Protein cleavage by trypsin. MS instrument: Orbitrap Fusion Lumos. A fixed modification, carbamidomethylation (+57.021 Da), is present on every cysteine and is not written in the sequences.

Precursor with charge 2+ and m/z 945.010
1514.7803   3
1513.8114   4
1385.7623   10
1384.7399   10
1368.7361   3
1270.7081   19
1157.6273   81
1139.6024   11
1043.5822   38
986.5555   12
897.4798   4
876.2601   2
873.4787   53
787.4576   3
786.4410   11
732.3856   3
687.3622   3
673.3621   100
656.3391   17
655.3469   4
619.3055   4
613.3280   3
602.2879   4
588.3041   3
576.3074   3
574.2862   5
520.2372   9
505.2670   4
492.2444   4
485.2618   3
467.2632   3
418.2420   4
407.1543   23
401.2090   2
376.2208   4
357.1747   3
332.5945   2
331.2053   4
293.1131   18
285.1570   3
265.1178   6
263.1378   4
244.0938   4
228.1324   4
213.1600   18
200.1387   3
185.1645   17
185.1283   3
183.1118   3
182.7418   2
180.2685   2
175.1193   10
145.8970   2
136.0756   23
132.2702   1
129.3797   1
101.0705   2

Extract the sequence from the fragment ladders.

Charge 2+ and m/z 945.010 put the neutral mass of the precursor at 1888.005 Da.

Here is the y series, read from the C-terminus and starting from water plus a proton (19.018):
y1 175.1193: +156.1015 = R
y(n) 331.2053: +156.0860 = maybe R, or G + V; order not shown
y(n) 418.2420: +87.0367 = S
y(n) 576.3074: +158.0654 = maybe A + S, or G + T; order not shown
y(n) 673.3621: +97.0547 = P
y(n) 786.4410: +113.0789 = L/I
y(n) 873.4787: +87.0377 = S
y(n) 986.5555: +113.0768 = L/I
y(n) 1043.5822: +57.0267 = G
y(n) 1157.6273: +114.0451 = N
y(n) 1270.7081: +113.0808 = L/I
y(n) 1384.7399: +114.0318 = N
Difference between MH+ and the last y ion: 504.27 = a gap that this step does not resolve

b series, N-terminal residue first, counted from a proton (1.007):
b2 213.1600: +212.1527 = maybe L/I + V; order not shown
b3 376.2208: +163.0608 = Y
b4 505.2670: +129.0462 = E
b5 619.3055: +114.0385 = N
b6 732.3856: +113.0801 = L/I

Combined: <212.1527>YENLNGLSLP<158.0654>S<156.0860>R. These steps give only the mass of each gap. Mass does not tell L from I, so L stands for either.

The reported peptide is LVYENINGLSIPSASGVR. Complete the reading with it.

212.1527 = LV (calculated 212.152)
158.0654 = SA (calculated 158.069)
156.0860 = GV (calculated 156.090)
Its calculated mass is 1888.005 Da, and the precursor gives 1888.005.

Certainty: 99%
Explained peaks:
m/z 136.08: Imm-Y
m/z 175.12: y1
m/z 185.16: a2
m/z 200.14: internal NI-CO
m/z 213.16: b2
m/z 228.13: internal NI
m/z 244.09: internal EN
m/z 263.14: internal VY
m/z 265.12: internal YE-CO
m/z 285.16: internal ING
m/z 293.11: internal YE
m/z 331.21: y3
m/z 357.17: internal ENI
m/z 376.22: b3
m/z 401.21: y4-NH3
m/z 407.15: internal YEN
m/z 418.24: y4
m/z 505.27: b4
m/z 520.24: internal YENI
m/z 576.31: y6
m/z 602.29: b5-NH3
m/z 619.31: b5
m/z 655.35: y7-H2O
m/z 656.34: y7-NH3
m/z 673.36: y7
m/z 732.39: b6
m/z 786.44: y8
m/z 873.48: y9
m/z 986.56: y10
m/z 1043.58: y11
m/z 1139.60: y12-H2O
m/z 1157.63: y12
m/z 1270.71: y13
m/z 1384.74: y14
m/z 1513.81: y15